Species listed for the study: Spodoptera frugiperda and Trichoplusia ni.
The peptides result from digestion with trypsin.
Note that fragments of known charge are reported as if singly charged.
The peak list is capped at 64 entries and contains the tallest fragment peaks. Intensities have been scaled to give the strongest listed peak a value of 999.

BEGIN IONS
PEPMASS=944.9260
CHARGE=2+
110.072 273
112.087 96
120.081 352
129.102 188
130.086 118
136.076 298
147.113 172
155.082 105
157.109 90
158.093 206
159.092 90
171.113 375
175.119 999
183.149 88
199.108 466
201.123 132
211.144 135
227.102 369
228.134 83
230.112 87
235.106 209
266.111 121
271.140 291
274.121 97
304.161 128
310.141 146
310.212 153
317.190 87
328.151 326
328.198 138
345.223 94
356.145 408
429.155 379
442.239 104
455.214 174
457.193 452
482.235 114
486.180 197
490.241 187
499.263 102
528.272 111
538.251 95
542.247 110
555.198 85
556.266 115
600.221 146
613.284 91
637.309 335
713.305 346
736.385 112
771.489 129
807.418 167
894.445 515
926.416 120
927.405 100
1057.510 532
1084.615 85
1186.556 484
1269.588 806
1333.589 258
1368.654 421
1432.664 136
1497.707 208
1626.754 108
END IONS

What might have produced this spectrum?
TPEEVM(ox)EYSAVFWER (0.99)

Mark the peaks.
175.119 → y1
304.161 → y2
490.241 → y3
637.309 → y4
736.385 → y5
807.418 → y6
894.445 → y7
1057.510 → y8
1186.556 → y9
1333.589 → y10
1432.664 → y11
199.108 → b2
328.151 → b3
457.193 → b4
556.266 → b5
157.109 → y1-H2O
158.093 → y1-NH3
1269.588 → y10-CH4SO
1368.654 → y11-CH4SO
1497.707 → y12-CH4SO
1626.754 → y13-CH4SO
310.141 → b3-H2O
538.251 → b5-H2O
171.113 → a2
227.102 → internal-PE
356.145 → internal-PEE
455.214 → internal-PEEV
112.087 → imm. R-NH3
120.081 → imm. F
136.076 → imm. Y
159.092 → imm. W